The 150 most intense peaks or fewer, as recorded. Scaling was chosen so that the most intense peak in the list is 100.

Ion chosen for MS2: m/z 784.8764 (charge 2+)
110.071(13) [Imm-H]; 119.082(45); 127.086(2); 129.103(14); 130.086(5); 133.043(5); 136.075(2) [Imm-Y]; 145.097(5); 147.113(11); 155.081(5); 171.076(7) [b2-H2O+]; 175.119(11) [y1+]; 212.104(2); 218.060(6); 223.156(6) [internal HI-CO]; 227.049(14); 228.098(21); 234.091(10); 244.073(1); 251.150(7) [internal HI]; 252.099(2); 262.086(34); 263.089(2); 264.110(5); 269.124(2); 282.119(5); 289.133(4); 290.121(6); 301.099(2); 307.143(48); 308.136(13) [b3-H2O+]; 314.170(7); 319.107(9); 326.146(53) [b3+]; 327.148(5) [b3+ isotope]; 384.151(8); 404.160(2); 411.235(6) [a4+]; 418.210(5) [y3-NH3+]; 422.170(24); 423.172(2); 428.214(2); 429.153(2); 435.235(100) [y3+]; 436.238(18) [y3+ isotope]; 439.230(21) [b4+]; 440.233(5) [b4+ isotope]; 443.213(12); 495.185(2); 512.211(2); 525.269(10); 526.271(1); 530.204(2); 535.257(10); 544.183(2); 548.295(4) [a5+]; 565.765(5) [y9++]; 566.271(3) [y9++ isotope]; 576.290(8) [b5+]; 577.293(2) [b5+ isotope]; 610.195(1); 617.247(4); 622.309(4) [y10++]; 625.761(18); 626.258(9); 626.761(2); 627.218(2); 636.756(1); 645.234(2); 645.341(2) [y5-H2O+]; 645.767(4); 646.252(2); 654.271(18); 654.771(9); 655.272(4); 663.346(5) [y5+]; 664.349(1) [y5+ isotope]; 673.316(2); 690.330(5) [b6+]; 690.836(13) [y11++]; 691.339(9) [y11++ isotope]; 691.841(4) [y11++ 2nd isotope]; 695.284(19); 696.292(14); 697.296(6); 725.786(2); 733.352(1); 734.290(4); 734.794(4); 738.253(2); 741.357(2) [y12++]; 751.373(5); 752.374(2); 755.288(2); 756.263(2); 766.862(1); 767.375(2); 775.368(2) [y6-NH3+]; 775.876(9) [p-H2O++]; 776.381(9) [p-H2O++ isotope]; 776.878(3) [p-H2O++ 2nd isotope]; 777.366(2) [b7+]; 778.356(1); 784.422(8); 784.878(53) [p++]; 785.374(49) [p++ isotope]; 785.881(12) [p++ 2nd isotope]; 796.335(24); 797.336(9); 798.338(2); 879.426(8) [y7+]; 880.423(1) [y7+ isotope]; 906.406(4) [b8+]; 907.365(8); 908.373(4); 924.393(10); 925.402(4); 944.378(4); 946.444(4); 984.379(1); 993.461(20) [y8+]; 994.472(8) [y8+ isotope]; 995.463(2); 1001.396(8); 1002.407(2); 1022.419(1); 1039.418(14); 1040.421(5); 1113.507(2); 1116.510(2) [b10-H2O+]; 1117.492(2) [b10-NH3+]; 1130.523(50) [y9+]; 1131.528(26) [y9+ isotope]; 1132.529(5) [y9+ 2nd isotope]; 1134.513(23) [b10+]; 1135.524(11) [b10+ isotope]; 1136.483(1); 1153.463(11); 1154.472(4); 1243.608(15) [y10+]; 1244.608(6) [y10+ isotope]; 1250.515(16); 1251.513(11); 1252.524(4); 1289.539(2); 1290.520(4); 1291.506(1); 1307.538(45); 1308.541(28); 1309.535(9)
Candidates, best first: {"STHIHNSELDPYR": "firm"}
Mods: none; Formula: C67H101N21O23; Mass error: +0.2 ppm; Matched intensity: 47%; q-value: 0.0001; Protein match: Uncharacterized protein (GL50803_0017249, A8BAF5); Precursor neutral mass: 1567.738 Da; Stretches of unproven order: L9-D10, P11-Y12
Probably co-isolated: TC[+57.0215]GPNDQTC[+57.0215]LDC[+57.0215]K [z=2] - y1+ 147.113, b2+ 262.086, y2+ 307.143, b3+ 319.107, y3+ 422.170, b5+ 530.204, y4+ 535.257, b6+ 645.234, y5+ 695.284, y6+ 796.335, y7+ 924.393, y8+ 1039.418, y9+ 1153.463, y10+ 1250.515, y11+ 1307.538

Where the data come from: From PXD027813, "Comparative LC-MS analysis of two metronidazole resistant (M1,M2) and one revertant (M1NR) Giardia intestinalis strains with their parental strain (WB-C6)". Species of origin: Giardia lamblia ATCC 50803. Recorded for this sample: material: trophozoite cells; medium: TYI-S-33; strain: WB-C6; genotype: parental, metronidazole sensitive. Protease: trypsin. Spectra were recorded on Q Exactive Plus using HCD fragmentation.